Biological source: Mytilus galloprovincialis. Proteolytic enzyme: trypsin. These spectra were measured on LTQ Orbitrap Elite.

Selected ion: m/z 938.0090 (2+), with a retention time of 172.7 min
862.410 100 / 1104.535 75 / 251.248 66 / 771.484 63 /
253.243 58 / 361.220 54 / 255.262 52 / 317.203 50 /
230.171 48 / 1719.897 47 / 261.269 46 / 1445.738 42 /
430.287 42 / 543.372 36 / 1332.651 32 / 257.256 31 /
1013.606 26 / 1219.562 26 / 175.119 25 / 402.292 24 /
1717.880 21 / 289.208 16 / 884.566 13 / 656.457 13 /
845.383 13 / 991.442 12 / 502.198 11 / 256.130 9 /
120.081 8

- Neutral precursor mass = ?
  It comes to 1874.003 Da, via (m/z − 1.00728) × 2.

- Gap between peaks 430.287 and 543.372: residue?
  The step is 113.085; leucine or isoleucine (L/I) has residue mass 113.084 and matches it.

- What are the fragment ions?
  {"175.119": "y1", "230.171": "cleaved tag", "256.130": "internal PGT", "289.208": "a1", "317.203": "b1", "361.220": "y3", "402.292": "a2", "430.287": "b2", "502.198": "internal PGTMD", "543.372": "b3", "656.457": "b4", "771.484": "b5", "845.383": "y8-NH3", "862.410": "y8", "884.566": "b6", "1013.606": "b7", "1104.535": "y10", "1219.562": "y11", "1332.651": "y12", "1445.738": "y13"}

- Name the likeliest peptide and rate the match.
  (+229.16)-SILIDLEPGTMDSVR
How sure: very strong, 99%
Competing matches: n/a

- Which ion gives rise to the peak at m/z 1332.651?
  That peak, m/z 1332.651, is y12: the last 12 residues (IDLEPGTMDSVR), charge 1+.